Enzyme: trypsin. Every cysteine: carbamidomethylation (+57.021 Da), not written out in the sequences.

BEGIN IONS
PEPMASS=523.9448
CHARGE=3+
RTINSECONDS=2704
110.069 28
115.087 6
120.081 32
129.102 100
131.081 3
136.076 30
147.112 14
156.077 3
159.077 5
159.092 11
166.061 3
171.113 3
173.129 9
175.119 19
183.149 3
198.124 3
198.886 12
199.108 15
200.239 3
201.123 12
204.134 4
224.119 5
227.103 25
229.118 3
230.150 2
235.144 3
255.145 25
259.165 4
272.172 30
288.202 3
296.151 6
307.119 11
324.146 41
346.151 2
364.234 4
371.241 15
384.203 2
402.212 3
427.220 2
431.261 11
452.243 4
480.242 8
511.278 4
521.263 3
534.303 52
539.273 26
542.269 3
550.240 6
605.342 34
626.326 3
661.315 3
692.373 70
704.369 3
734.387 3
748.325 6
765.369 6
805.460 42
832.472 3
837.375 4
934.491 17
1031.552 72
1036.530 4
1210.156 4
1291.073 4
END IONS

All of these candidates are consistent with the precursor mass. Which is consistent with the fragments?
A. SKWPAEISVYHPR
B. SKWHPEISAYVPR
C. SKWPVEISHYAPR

Option B.

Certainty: confident, 99%
Identified fragments: immonium H (110.069); SA-CO internal (131.081); immonium Y (136.076); SA internal (159.077); immonium W (159.092); IS-CO internal (173.129); y1 (175.119); b2-H2O (198.124); b2-NH3 (199.108); IS internal (201.123); PE internal (227.103); y2-NH3 (255.145); y2 (272.172); WH-CO internal (296.151); WH internal (324.146); y3 (371.241); b3-H2O (384.203); b3 (402.212); PEIS internal (427.220); KWH internal (452.243); a4 (511.278); b4-H2O (521.263); y4 (534.303); b4 (539.273); WHPE internal (550.240); y5 (605.342); PEISAY internal (661.315); y6 (692.373); b6 (765.369); y7 (805.460); y8 (934.491); y9 (1031.552); b9 (1036.530)